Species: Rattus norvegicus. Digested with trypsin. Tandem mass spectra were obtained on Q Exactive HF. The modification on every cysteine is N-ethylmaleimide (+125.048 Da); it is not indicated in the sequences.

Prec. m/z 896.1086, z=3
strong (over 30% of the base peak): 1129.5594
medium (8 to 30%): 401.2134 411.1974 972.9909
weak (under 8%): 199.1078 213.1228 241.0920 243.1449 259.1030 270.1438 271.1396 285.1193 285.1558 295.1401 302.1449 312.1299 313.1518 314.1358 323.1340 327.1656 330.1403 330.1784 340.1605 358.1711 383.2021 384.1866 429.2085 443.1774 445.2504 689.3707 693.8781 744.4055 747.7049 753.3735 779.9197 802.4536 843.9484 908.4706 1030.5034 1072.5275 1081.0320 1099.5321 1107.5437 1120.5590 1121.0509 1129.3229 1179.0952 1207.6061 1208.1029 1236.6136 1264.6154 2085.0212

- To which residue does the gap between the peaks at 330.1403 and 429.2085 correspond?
  The step is 99.0682; valine (V) has residue mass 99.0684 and matches it.

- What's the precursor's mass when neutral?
  Subtract 1.00728 from the m/z and multiply the result by 3: 2685.304 Da.

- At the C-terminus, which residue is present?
  Arginine, i.e. R.

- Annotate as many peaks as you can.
  445.2504,y_4+
689.3707,y_6+
802.4536,y_7+
693.8781,y_12++
744.4055,y_13++
779.9197,y_14++
843.9484,y_15++
908.4706,y_16++
972.9909,y_17++
1030.5034,y_18++
1081.0320,y_19++
1129.5594,y_20++
1179.0952,y_21++
1207.6061,y_22++
1264.6154,y_24++
330.1403,b_5+
429.2085,b_6+
1120.5590,y_20-H2O++
1121.0509,y_20-NH3++
312.1299,b_5-H2O+
411.1974,b_6-H2O+
302.1449,a_5+
401.2134,a_6+
199.1078,internal PT
259.1030,internal SGGG
271.1396,internal AAQ
314.1358,internal PTD
358.1711,internal QATG
443.1774,internal PTDE
1208.1029,y_22++ isotope

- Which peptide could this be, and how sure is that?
  ASGGGVPTDEEQATGLEREIMIAAQR
Confidence: secure

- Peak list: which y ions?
  y4, y6, y7, y12, y13, y14, y15, y16, y17, y18, y19, y20, y21, y22 and y24.

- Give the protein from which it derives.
  Cytochrome c oxidase subunit 5B, mitochondrial (Cox5b, P12075), residues 32 to 57.

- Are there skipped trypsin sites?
  1 missed: after R18.